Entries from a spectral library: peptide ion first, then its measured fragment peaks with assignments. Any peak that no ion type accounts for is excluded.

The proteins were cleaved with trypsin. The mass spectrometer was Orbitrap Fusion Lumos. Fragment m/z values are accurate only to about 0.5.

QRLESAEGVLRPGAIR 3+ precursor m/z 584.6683
175.24 -> 82 (y1)
268.09 -> 28 (b2-17)
416.33 -> 17 (y4)
469.69 -> 34 (y9^2)
513.25 -> 84 (y5)
514.36 -> 31 (y5+i)
527.23 -> 19 (b4)
613.70 -> 100 (y12^2)
678.20 -> 57 (y13^2)
685.26 -> 26 (b6)
734.84 -> 90 (y14^2)
814.32 -> 31 (b7)
871.43 -> 36 (b8)
872.32 -> 22 (b8+i)
ID confidence: 99%